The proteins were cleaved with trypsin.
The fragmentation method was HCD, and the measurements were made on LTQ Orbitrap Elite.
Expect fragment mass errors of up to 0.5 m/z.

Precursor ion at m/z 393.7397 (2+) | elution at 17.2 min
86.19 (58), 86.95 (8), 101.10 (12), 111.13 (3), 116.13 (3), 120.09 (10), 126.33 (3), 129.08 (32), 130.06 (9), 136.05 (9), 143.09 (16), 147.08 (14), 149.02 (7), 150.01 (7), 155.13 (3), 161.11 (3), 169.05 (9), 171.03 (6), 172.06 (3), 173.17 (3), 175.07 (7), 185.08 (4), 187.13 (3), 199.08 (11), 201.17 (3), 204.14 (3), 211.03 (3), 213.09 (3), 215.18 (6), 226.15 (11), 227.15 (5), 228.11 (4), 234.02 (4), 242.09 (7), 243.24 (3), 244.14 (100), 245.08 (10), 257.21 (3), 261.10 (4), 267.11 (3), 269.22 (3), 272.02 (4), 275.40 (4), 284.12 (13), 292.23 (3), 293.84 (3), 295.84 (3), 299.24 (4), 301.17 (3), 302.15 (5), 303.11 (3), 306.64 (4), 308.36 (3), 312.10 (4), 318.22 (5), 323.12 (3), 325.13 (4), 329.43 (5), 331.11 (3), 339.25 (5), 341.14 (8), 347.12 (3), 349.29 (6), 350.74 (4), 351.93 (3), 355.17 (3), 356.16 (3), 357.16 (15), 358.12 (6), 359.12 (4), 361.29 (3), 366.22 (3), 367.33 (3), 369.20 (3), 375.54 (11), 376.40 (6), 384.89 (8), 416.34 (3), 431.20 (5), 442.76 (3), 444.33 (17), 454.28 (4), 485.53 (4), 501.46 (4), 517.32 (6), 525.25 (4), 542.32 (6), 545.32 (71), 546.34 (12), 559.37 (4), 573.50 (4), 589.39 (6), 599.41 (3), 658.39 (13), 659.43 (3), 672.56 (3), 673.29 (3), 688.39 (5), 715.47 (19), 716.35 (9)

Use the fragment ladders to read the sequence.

The uncharged mass of the precursor at m/z 393.7397 (2+) is 785.465 Da.

y ladder (C-terminus first), start = water + proton (19.018):
y1 147.08: +128.06 = K/Q
y2 244.14: +97.06 = P
y3 357.16: +113.02 = L/I
y4 444.33: +87.17 = S
y5 545.32: +100.99 = T
y6 658.39: +113.07 = L/I
y7 715.47: +57.08 = G
Step from the final y ion to the whole peptide (MH+): 71.00 = A

b series from the N-terminal end, starting value H+ (1.007):
b ion 129.08: +128.07 = maybe K/Q, or A + G; order not shown
b ion 242.09: +113.01 = L/I

The peptide AGITSLPK is the match, with a theoretical mass of 785.465 Da. Telling L from I or K from Q takes more than these masses.

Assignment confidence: very strong, 99%
Peak labels: Imm-L/I = 86.19; a2 = 101.10; b2-18 = 111.13; b2 = 129.08; y1 = 147.08; y2-18 = 226.15; b3 = 242.09; y2 = 244.14; b4-18 = 325.13; y3-18 = 339.25; y3 = 357.16; y4 = 444.33; b6-18 = 525.25; y5 = 545.32; y5 M+1 = 546.34; y6 = 658.39; y6 M+1 = 659.43; y7 = 715.47; y7 M+1 = 716.35